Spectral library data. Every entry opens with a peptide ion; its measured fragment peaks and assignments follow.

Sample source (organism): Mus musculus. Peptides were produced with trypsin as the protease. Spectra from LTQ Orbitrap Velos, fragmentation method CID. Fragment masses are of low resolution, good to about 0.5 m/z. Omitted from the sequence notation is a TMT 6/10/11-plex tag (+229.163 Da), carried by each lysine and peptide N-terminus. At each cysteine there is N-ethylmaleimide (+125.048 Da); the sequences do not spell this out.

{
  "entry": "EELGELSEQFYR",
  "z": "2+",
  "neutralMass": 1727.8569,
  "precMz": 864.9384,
  "peakList": [[331.2,13,"a1"],[359.2,25,"b1"],[460.3,17,"a2"],[485.3,11,"y3"],[488.3,90,"b2"],[489.3,13,"b2 isotope"],[573.4,13,"a3"],[596.3,12],[601.4,46,"b3"],[613.3,77,"y4"],[658.3,25,"b4"],[696.3,17],[742.5,16],[747.6,15],[759.5,14],[786.7,10],[787.4,93,"b5"],[788.4,15,"b5 isotope"],[812.2,18],[813.3,11],[821.5,11],[829.4,41,"y6"],[830.3,11,"y6 isotope"],[832.9,25],[833.9,11],[835.0,15],[842.6,17],[843.4,78],[844.4,45],[845.5,15],[847.6,24],[849.8,14],[856.1,94,"parent-H2O++"],[857.3,19],[900.4,50,"b6"],[942.4,88,"y7"],[943.5,11,"y7 isotope"],[944.4,12],[969.5,11,"b7-H2O"],[987.5,42,"b7"],[996.5,61],[1071.5,13,"y8"],[1088.6,11],[1098.5,27,"b8-H2O"],[1116.5,73,"b8"],[1117.6,14,"b8 isotope"],[1128.5,100,"y9"],[1129.5,20,"y9 isotope"],[1130.4,18],[1241.5,77,"y10"],[1242.5,17,"y10 isotope"],[1244.5,51,"b9"],[1370.6,48,"y11"],[1372.7,12],[1391.6,25,"b10"],[1499.6,24],[1554.7,28,"b11"],[1556.6,14],[1570.7,27],[1571.7,55],[1572.6,46],[1573.6,49],[1574.7,41],[1575.7,18]]
}
Reliability: high, 99%

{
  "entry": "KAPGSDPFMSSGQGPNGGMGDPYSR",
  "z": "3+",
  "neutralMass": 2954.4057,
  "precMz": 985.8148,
  "peakList": [[446.1,5],[507.9,75,"b6++"],[508.6,13],[522.3,58,"y4"],[523.3,18,"y4 isotope"],[587.4,5,"b1"],[616.1,7],[621.4,5],[630.2,12,"b8++"],[658.6,7,"b2"],[687.3,8],[694.3,7,"y6"],[695.3,10,"b9++"],[697.1,6,"y14++"],[739.1,7,"b10++"],[841.1,5],[875.1,16,"b13++"],[876.3,9],[882.3,7,"y8"],[890.2,8],[903.7,25,"b14++"],[905.1,7],[919.6,7],[929.1,11],[939.4,7,"y9"],[940.1,5],[945.5,7],[950.1,7],[954.1,10],[964.4,11],[965.7,5],[969.1,7],[977.2,16],[1000.5,5],[1014.6,23,"b6"],[1015.6,17,"b6 isotope"],[1054.4,6],[1066.0,5,"b18++"],[1067.2,7],[1117.5,5],[1123.3,9],[1132.5,8,"y11-H2O"],[1150.6,11,"y11"],[1151.5,9,"y11 isotope"],[1157.9,5],[1166.3,8],[1207.5,12,"y12"],[1208.6,25,"b21-H2O++"],[1209.5,20],[1210.5,5],[1217.9,100,"b21++"],[1218.9,23],[1259.1,5],[1259.9,7],[1335.6,6,"y13"],[1347.9,5,"b23++"],[1389.7,8,"b9"],[1392.6,6,"y14"],[1393.6,10],[1401.3,5],[1478.7,5],[1941.7,11,"y19"],[1942.7,20],[1943.6,9]]
}
Reliability: high, 99%